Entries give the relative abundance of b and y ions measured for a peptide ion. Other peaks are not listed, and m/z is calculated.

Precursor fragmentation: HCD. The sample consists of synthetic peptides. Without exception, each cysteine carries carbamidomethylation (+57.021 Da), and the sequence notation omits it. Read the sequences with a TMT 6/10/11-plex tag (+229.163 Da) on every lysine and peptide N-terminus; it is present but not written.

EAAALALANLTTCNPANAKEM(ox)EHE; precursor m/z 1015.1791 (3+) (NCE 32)
- mz:285.119 ab:25 (y2)
- mz:359.213 ab:20 (b1)
- mz:414.162 ab:6 (y3)
- mz:430.250 ab:10 (b2)
- mz:501.287 ab:16 (b3)
- mz:524.253 ab:6 (y6(2+))
- mz:559.771 ab:8 (y7(2+))
- mz:561.197 ab:11 (y4)
- mz:572.324 ab:35 (b4)
- mz:685.408 ab:56 (b5)
- mz:690.240 ab:7 (y5)
- mz:700.838 ab:60 (y10(2+))
- mz:756.445 ab:100 (b6)
- mz:757.859 ab:11 (y11(2+))
- mz:837.874 ab:7 (y12(2+))
- mz:869.529 ab:59 (b7)
- mz:888.398 ab:16 (y13(2+))
- mz:940.567 ab:40 (b8)
- mz:1047.498 ab:9 (y6)
- mz:1054.609 ab:36 (b9)
- mz:1118.535 ab:12 (y7)
- mz:1167.693 ab:22 (b10)
- mz:1268.741 ab:7 (b11)
- mz:1400.668 ab:19 (y10)

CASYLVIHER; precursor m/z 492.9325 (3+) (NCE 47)
- mz:175.119 ab:52 (y1)
- mz:221.114 ab:18 (y3(2+))
- mz:277.656 ab:2 (y4(2+))
- mz:304.162 ab:20 (y2)
- mz:390.201 ab:56 (b1)
- mz:441.220 ab:33 (y3)
- mz:461.238 ab:48 (b2)
- mz:548.270 ab:100 (b3)
- mz:554.305 ab:30 (y4)
- mz:653.373 ab:18 (y5)
- mz:711.333 ab:33 (b4)
- mz:766.457 ab:4 (y6)
- mz:824.417 ab:9 (b5)

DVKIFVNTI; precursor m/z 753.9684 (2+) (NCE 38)
- mz:132.102 ab:2 (y1)
- mz:233.150 ab:9 (y2)
- mz:345.197 ab:26 (b1)
- mz:347.193 ab:2 (y3)
- mz:444.266 ab:8 (b2)
- mz:457.807 ab:46 (b4(2+))
- mz:531.342 ab:100 (b5(2+))
- mz:532.339 ab:10 (y7(2+))
- mz:580.876 ab:54 (b6(2+))
- mz:581.873 ab:7 (y8(2+))
- mz:637.897 ab:71 (b7(2+))
- mz:688.421 ab:17 (b8(2+))
- mz:801.523 ab:11 (b3)
- mz:914.608 ab:8 (b4)
- mz:1061.676 ab:9 (b5)
- mz:1063.671 ab:3 (y7)
- mz:1160.744 ab:4 (b6)
- mz:1162.740 ab:4 (y8)
- mz:1274.787 ab:2 (b7)

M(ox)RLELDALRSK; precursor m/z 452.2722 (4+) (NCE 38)
- mz:232.158 ab:2 (y2(2+))
- mz:267.157 ab:1 (b2(2+))
- mz:310.208 ab:3 (y3(2+))
- mz:366.750 ab:4 (y4(2+))
- mz:376.276 ab:21 (y1)
- mz:377.206 ab:2 (b1)
- mz:388.220 ab:3 (b4(2+))
- mz:402.269 ab:100 (y5(2+))
- mz:459.782 ab:40 (y6(2+))
- mz:463.308 ab:52 (y2)
- mz:477.294 ab:22 (y10(3+))
- mz:502.276 ab:19 (b6(2+))
- mz:516.324 ab:44 (y7(2+))
- mz:537.794 ab:8 (b7(2+))
- mz:580.845 ab:23 (y8(2+))
- mz:594.336 ab:1 (b8(2+))
- mz:637.388 ab:14 (y9(2+))
- mz:715.438 ab:4 (y10(2+))
- mz:715.903 ab:2 (b10(2+))

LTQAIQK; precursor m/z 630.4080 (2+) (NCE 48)
- mz:343.254 ab:94 (b1)
- mz:376.276 ab:68 (y1)
- mz:444.302 ab:58 (b2)
- mz:504.334 ab:52 (y2)
- mz:572.361 ab:100 (b3)
- mz:617.418 ab:22 (y3)
- mz:643.398 ab:68 (b4)
- mz:688.456 ab:16 (y4)
- mz:756.482 ab:15 (b5)
- mz:816.514 ab:4 (y5)
- mz:884.540 ab:3 (b6)
- mz:917.562 ab:6 (y6)